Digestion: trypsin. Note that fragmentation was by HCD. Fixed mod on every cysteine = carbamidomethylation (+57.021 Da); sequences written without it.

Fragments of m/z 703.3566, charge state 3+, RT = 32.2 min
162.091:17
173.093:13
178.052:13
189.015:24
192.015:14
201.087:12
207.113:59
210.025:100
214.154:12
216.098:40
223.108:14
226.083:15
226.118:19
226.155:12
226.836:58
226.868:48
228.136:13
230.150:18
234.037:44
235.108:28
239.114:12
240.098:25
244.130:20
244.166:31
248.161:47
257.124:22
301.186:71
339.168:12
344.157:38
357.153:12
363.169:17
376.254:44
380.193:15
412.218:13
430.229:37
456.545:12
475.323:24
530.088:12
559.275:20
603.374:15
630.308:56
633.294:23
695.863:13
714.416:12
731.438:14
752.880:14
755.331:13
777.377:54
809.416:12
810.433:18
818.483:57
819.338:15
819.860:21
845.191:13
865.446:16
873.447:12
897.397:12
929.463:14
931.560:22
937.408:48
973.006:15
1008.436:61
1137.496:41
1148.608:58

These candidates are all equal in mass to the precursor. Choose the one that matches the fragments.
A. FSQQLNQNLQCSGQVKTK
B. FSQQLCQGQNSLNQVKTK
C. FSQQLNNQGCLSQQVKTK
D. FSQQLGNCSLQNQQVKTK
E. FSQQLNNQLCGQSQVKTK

C - FSQQLNNQGCLSQQVKTK.

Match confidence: 0.99
Peak identities: 207.113 = a2 | 230.150 = y2-H2O | 235.108 = b2 | 248.161 = y2 | 344.157 = int SQQ | 357.153 = int NNQ | 363.169 = b3 | 376.254 = y3 | 475.323 = y4 | 603.374 = y5 | 695.863 = y12^2 | 714.416 = y6-NH3 | 731.438 = y6 | 752.880 = y13^2 | 809.416 = y14^2 | 818.483 = y7 | 873.447 = y15^2 | 931.560 = y8 | 1148.608 = y10